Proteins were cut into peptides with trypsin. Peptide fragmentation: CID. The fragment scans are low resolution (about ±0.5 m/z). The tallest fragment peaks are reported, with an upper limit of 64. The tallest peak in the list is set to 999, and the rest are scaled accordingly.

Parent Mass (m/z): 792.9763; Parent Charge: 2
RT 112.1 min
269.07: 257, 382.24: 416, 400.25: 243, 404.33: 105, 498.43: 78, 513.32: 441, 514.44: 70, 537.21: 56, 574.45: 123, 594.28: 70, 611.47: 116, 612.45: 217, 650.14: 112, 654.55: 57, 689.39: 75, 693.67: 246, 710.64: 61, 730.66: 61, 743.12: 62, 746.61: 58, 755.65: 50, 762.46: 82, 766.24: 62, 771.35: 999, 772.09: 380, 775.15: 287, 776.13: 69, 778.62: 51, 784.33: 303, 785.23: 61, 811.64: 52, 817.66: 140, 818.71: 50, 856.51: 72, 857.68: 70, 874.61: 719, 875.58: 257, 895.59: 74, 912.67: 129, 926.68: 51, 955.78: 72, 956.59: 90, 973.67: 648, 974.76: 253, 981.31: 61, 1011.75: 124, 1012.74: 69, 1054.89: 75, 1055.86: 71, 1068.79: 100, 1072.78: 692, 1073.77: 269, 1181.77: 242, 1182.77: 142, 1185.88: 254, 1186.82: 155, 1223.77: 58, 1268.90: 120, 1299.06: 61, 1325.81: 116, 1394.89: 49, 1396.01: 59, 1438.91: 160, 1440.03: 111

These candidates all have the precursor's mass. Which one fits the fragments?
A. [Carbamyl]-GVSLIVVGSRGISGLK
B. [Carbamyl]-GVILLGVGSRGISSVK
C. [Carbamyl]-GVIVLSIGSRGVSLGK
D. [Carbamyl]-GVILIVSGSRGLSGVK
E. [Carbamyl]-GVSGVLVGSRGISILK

[Carbamyl]-GVSLIVVGSRGISGLK, option A.

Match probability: 0.85
Ion assignments:
269.07,b3-H2O
382.24,b4-H2O
400.25,b4
404.33,y4
513.32,b5
514.44,b5 iso1
574.45,y6
612.45,b6
650.14,y13(2+)
693.67,y14(2+) or b7-H2O
730.66,y7
743.12,y15(2+)
784.33,prec-H2O(2+)
817.66,y8
818.71,y8 iso1
856.51,y9-H2O
874.61,y9
875.58,y9 iso1
955.78,y10-H2O
956.59,y10-NH3
973.67,y10
974.76,y10 iso1
1011.75,b10
1012.74,b10 iso1
1068.79,b11
1072.78,y11
1073.77,y11 iso1
1181.77,b12
1182.77,b12 iso1
1185.88,y12
1186.82,y12 iso1
1268.90,b13
1325.81,b14
1438.91,b15
1440.03,b15 iso1